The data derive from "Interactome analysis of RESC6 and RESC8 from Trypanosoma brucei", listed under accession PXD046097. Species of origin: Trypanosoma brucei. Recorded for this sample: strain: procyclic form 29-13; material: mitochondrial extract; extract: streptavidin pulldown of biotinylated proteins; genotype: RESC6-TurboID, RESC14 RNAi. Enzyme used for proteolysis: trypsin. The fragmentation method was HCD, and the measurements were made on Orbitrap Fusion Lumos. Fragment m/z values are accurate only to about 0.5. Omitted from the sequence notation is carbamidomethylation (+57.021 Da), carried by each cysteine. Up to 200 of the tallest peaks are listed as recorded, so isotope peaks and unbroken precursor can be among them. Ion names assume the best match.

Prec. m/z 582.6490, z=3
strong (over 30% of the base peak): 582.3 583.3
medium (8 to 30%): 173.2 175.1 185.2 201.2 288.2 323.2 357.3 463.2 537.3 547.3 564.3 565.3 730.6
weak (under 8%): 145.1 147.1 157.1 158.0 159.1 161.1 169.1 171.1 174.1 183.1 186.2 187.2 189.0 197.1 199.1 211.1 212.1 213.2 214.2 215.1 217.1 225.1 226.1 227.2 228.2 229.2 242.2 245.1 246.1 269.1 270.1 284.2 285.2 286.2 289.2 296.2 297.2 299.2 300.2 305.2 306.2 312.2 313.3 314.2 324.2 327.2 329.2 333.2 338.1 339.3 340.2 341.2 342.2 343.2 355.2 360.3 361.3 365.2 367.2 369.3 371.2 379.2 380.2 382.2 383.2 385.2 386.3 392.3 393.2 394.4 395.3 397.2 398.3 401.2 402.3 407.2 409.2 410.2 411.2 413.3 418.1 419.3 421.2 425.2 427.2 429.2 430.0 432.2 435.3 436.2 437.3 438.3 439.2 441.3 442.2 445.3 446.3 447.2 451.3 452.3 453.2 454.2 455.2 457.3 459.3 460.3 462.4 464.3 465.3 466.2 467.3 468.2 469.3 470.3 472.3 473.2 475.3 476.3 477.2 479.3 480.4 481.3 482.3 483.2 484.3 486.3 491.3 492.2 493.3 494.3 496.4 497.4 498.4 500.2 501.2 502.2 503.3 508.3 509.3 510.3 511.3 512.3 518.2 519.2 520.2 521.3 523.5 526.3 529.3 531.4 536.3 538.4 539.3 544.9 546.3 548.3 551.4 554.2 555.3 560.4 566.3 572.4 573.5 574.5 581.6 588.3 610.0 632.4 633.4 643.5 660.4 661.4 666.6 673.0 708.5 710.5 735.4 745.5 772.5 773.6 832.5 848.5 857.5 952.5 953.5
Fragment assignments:
mz,ion
175.1,y1 +R
360.3,y3 +GQ
459.3,y4 +V
572.4,y5 +I
643.5,y6 +A
772.5,y7 +E
313.3,b3 +RGV
410.2,b4 +P
460.3,y4 iso1
What it could be:
1) RGVPSYQSVEAIVGQR: 90%
Mods: none
Formula: C75H124N24O24
Calculated mass: 1744.9220 Da
Precursor mass error: +1.8 ppm
Explained intensity: 4%
Bond coverage: 8 of 15
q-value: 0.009
Neutral mass: 1744.925 Da